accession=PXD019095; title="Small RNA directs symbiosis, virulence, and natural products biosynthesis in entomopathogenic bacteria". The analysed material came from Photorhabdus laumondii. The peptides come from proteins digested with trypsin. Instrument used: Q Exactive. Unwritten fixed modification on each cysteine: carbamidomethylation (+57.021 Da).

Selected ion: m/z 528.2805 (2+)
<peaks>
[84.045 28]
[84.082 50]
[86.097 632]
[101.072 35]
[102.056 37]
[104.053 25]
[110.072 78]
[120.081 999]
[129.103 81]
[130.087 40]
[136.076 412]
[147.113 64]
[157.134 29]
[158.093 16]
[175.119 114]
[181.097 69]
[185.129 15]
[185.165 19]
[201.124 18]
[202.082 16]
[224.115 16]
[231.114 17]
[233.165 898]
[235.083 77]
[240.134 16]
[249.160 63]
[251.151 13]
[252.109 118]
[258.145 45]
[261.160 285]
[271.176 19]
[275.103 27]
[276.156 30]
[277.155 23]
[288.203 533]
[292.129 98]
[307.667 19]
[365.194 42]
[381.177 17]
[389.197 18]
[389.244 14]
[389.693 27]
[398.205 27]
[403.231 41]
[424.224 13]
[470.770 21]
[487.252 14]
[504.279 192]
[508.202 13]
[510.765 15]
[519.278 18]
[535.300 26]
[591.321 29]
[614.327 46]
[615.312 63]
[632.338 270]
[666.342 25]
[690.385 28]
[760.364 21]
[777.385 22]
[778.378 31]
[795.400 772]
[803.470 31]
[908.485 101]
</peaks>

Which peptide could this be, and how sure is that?
FLYQTDLR (99%)

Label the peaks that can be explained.
84.045 (imm Q-NH3); 86.097 (imm L/I); 101.072 (imm Q); 120.081 (imm F); 136.076 (imm Y); 158.093 (y1-NH3); 175.119 (y1); 233.165 (a2); 249.160 (int LY-CO); 261.160 (b2); 271.176 (y2-NH3); 277.155 (int LY); 288.203 (y2); 292.129 (int YQ); 307.667 (y5-H2O^2+); 389.197 (y6-H2O^2+); 389.693 (y6-NH3^2+); 398.205 (y6^2+); 403.231 (y3); 424.224 (b3); 487.252 (y4-NH3); 504.279 (y4); 508.202 (int YQTD); 519.278 (prec-H2O^2+); 614.327 (y5-H2O); 615.312 (y5-NH3); 632.338 (y5); 777.385 (y6-H2O); 778.378 (y6-NH3); 795.400 (y6); 908.485 (y7)

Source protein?
Pyocin immunity protein (GPY51_13245, A0A6L9JK85), residues 135 to 142.

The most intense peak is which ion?
m/z 120.081 corresponds to imm F, i.e. the immonium ion of phenylalanine.

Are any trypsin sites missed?
No.

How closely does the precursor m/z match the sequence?
Calc. m/z 528.2796, error +1.6 ppm.